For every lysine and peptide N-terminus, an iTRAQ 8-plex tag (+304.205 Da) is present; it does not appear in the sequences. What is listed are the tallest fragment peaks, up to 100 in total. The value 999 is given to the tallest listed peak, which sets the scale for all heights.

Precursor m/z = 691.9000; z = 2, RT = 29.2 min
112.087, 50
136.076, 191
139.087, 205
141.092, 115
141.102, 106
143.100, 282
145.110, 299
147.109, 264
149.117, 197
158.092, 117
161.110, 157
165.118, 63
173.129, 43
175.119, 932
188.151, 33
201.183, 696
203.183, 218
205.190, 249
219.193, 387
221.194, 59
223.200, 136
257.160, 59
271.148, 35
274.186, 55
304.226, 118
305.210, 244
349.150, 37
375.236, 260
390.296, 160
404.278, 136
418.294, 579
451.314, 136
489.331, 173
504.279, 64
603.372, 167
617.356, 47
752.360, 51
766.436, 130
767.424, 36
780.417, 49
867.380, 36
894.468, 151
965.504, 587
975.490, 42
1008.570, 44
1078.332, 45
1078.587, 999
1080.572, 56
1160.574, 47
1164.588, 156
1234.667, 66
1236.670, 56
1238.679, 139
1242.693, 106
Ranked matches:
- LANYLETVR [very strong]
Modifications: only the fixed ones | Molecular formula: C55[13C]7H103N16[15N]O18 | Bonds covered: 8 of 8 | Precursor neutral mass: 1381.785 Da | Order not shown by the fragments: none
Assignments: 175.119 is y1, 965.504 is y8, 418.294 is b1, 375.236 is y3, 305.210 is whole tag, 136.076 is imm. Y, 489.331 is b2, 603.372 is b3, 390.296 is a1, 894.468 is y7, 766.436 is b4, 158.092 is y1-17, 504.279 is y4, 257.160 is y2-17, 274.186 is y2, 112.087 is imm. R-17, 780.417 is y6, 617.356 is y5, 1008.570 is b6, 349.150 is internal ANY

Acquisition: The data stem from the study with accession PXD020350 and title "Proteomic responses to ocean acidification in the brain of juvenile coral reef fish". The sample analysed here came from Acanthochromis polyacanthus. The sample: material: whole brain; time: juvenile, 5 weeks old; extract: protein, tryptic peptides, SCX fractionated; mixed channels: control and elevated CO2 (short-term, long-term, inter-generational) for sensitive and tolerant parental phenotypes. The digest was prepared with trypsin. Recorded on Q Exactive HF.